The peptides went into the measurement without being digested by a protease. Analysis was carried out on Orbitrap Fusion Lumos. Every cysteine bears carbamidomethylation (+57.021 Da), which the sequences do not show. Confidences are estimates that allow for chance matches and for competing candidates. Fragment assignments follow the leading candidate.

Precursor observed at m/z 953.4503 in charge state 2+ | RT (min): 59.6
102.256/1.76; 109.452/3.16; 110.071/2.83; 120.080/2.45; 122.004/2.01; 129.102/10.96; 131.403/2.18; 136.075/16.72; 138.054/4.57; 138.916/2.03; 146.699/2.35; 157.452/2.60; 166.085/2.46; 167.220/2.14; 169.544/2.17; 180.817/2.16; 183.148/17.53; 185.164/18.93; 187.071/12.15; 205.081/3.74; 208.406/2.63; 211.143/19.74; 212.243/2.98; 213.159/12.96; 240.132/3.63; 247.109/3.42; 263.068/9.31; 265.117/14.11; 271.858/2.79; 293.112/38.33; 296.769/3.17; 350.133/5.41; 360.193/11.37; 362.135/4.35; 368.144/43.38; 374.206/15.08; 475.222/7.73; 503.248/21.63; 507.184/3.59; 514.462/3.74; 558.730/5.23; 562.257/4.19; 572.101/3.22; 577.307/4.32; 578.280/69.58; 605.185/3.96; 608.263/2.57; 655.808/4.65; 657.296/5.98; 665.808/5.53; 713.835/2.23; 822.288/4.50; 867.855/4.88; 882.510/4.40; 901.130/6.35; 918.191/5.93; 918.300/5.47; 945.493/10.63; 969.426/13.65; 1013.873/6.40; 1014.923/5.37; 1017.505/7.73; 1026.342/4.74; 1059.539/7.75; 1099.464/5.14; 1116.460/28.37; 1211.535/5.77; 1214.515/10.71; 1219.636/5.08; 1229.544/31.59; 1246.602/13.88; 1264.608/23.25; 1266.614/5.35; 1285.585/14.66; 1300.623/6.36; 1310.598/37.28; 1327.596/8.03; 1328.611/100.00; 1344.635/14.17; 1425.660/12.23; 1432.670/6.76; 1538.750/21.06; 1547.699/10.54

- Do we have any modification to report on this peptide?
  Yes (oxidation on M3).

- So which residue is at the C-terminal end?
  The residue is glycine (G).

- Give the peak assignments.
  205.081 is y2 +EG, 368.144 is y3 +Y, 578.280 is y5 +PI, 1344.635 is y13, 213.159 is b2 +IV, 360.193 is b3 +M[Oxidation], 475.222 is b4 +D, 562.257 is b5 +S, 1229.544 is b12, 1328.611 is b13 +V, 1425.660 is b14 +P, 1538.750 is b15 +I, 187.071 is y2-H2O, 350.133 is y3-H2O, 1211.535 is b12-H2O, 1264.608 is b13-CH4SO, 1310.598 is b13-H2O, 655.808 is b13-H2O++, 185.164 is a2, 1300.623 is a13, 183.148 is int. PI-CO, 211.143 is int. PI, 247.109 is int. VM[Oxidation], 263.068 is int. M[Oxidation]D, 265.117 is int. YE-CO, 293.112 is int. YE, 362.135 is int. VM[Oxidation]D, 374.206 is int. PIY, 503.248 is int. PIYE, 110.071 is imm(H), 136.075 is imm(Y)

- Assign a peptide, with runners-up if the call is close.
  IVM[Oxidation]DSGDGVTHTVPIYEG 0.99

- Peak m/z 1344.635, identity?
  The ion at m/z 1344.635 is y13, corresponding to the last 13 residues (GDGVTHTVPIYEG), charge 1+.

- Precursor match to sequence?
  From the calculated m/z, 953.4486, an error of +1.8 ppm follows.

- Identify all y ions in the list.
  y2, y3, y5 and y13.

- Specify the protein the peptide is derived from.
  Actin, cytoplasmic 2 (ACTG1, P63261, Homo sapiens), residues 151 to 168 (not unique: other genes encoding it, 3).